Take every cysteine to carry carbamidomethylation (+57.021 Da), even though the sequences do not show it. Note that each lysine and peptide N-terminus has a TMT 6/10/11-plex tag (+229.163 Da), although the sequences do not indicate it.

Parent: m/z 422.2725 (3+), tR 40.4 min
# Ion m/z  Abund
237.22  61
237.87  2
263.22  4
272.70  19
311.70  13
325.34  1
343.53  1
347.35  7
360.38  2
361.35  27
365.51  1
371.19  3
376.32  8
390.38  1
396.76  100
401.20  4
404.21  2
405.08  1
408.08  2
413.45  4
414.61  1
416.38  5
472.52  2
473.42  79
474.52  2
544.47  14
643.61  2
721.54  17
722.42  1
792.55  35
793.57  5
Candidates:
* TPPPVAPK (0.99)
Mods: only the fixed ones
Chemical formula: C54[13C]8H103N11[15N]2O14
Error: +0.0 ppm
Share of listed intensity explained: 92%
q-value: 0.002
Measured neutral mass: 1263.796 Da
Residues whose order the peaks leave open: T1-P3
Marked peaks: 237.22 is y2^2, 263.22 is b3^2, 272.70 is y3^2, 311.70 is b4^2, 361.35 is b5^2, 376.32 is y1, 396.76 is b6^2, 416.38 is precursor-H2O^3, 473.42 is y2, 474.52 is y2 M+1, 544.47 is y3, 721.54 is b5, 722.42 is b5 M+1, 792.55 is b6, 793.57 is b6 M+1

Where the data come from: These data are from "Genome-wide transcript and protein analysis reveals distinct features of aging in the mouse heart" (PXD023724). Taxon: Mus musculus. Recorded for this sample: strain: Diversity Outbred; material: heart; mixed in run: 10 mice of ages 6, 12 and 18 months, both sexes. Proteins were proteolysed with trypsin. Acquisition: CID on Orbitrap Fusion. Fragment masses are of low resolution, good to about 0.5 m/z.